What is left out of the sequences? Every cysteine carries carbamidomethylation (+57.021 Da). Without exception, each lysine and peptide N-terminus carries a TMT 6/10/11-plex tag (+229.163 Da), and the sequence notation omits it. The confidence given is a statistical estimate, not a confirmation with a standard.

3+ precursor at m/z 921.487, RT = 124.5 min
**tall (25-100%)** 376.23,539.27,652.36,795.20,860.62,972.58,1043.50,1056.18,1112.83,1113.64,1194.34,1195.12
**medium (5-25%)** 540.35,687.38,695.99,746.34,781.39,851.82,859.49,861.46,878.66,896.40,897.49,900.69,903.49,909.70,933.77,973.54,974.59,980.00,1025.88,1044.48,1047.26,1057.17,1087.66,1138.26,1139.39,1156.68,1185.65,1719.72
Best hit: TVANMLIDDTSSEIFDELYK
Reliability: 99%
Mods: only the fixed ones | Formula: C117[13C]8H198N24[15N]2O41S | Calculated mass: 2761.4138 Da | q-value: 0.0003 | Protein match: Tumor necrosis factor alpha-induced protein 8-like protein 3 (TNFAIP8L3, Q5GJ75) | Location: 131-150 | Measured neutral mass: 2761.439 Da
Assigned peaks: [(376.23, "y1 +K"), (539.27, "y2 +Y"), (652.36, "y3 +L"), (781.39, "y4 +E"), (896.40, "y5 +D"), (1043.50, "y6 +F"), (1156.68, "y7 +I"), (746.34, "b5"), (859.49, "b6 +L"), (972.58, "b7 +I"), (1087.66, "b8 +D"), (695.99, "b11++ +DTS"), (1719.72, "b14 +SEI"), (860.62, "b14++"), (933.77, "b15++ +F"), (1056.18, "b17++ +DE"), (1112.83, "b18++ +L"), (1194.34, "b19++ +Y"), (540.35, "y2 13C"), (973.54, "b7 13C"), (1044.48, "y6 13C")]

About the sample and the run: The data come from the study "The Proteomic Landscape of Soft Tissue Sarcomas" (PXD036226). Taxonomy: Homo sapiens. Recorded for this sample: material: formalin-fixed paraffin-embedded tumour tissue; clinical group: soft tissue sarcoma; mixed: 10 sarcoma patient samples plus pooled reference; fraction: high-pH fraction 04. The protein sample was treated with trypsin for digestion. The fragmentation method was CID, and the measurements were made on Orbitrap Fusion Lumos. Fragment m/z values are accurate only to about 0.5.